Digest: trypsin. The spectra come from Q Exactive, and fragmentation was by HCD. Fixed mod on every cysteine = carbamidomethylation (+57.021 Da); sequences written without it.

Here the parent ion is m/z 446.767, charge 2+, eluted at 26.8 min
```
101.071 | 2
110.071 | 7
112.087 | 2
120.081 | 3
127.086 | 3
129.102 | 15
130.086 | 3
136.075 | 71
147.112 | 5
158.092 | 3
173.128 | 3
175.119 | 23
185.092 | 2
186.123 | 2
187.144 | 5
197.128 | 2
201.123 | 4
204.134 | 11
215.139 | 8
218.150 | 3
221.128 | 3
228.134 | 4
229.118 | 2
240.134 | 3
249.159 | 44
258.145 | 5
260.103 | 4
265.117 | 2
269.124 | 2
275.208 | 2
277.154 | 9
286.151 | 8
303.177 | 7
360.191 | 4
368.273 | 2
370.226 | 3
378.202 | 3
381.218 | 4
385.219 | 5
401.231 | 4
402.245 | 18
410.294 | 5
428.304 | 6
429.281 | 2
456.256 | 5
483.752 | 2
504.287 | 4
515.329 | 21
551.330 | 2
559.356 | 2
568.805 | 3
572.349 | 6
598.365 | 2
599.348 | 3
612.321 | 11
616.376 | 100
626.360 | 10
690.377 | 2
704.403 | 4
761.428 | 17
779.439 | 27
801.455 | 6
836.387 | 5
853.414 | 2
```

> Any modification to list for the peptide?
No, none to report.

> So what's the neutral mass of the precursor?
Evaluating 2 × (m/z − 1.00728) gives 891.519 Da.

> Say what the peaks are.
y1	175.119
y2	303.177
y3	402.245
y4	515.329
y5	616.376
y6	779.439
b2	277.154
b3	378.202
y1-NH3	158.092
y2-NH3	286.151
y3-NH3	385.219
y5-H2O	598.365
y5-NH3	599.348
y6-H2O	761.428
y6-H2O²⁺	381.218
b3-H2O	360.191
b5-H2O	572.349
a2	249.159
int TL-CO	187.144
int TL-H2O	197.128
int TL	215.139
int VQ	228.134
int YT	265.117
imm(Q)	101.071
imm(R-NH3)	112.087
imm(Y)	136.075

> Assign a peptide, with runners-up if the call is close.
{"LYTLVQR": "99%"}

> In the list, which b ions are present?
b2 and b3.

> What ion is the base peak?
m/z 616.376, ion y5, the last 5 residues (TLVQR), charge 1+.

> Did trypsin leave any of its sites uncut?
No.

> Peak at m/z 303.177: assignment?
The peak at m/z 303.177 is assigned to y2, which represents the last 2 residues (QR), charge 1+.